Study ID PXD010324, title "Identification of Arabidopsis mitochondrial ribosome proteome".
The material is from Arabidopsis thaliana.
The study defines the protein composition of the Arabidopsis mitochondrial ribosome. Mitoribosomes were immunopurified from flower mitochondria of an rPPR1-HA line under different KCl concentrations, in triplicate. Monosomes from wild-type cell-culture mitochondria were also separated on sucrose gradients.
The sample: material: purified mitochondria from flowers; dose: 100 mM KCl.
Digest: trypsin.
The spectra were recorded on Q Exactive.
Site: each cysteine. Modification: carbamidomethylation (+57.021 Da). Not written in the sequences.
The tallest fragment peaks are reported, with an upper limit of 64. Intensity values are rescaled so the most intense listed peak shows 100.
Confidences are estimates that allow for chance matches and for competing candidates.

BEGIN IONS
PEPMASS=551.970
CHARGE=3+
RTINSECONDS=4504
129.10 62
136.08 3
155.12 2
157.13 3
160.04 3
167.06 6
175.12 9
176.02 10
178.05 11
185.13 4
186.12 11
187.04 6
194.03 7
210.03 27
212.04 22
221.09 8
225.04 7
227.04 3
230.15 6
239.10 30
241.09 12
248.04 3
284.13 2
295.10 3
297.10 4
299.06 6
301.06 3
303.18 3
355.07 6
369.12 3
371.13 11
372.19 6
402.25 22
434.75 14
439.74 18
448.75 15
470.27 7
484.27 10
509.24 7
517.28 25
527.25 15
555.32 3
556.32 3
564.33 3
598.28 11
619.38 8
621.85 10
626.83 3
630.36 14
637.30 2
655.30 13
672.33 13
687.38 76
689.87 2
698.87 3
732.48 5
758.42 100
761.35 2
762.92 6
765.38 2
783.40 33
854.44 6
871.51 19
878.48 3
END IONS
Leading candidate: (-17.03)-QATKDAGKIAGLDVQR (prob. 0.99)
Modifications: cyclisation to pyroglutamate on the N-terminus
Residues whose order the peaks leave open: Q1-T3
Annotation:
157.13,IA-CO internal
175.12,y1
185.13,IA internal
186.12,GK internal
230.15,TK internal
284.13,b3
303.18,y2
372.19,KDAG internal
402.25,y3
439.74,b9-H2O++
448.75,b9++
484.27,b10++
509.24,b5-H2O
517.28,y4
527.25,b5
555.32,y11-H2O++
564.33,y11++
598.28,b6
621.85,y12++
626.83,b13++
630.36,y5
637.30,b7-H2O
655.30,b7
687.38,y6
758.42,y7
765.38,b8-H2O
783.40,b8
871.51,y8
878.48,b9-H2O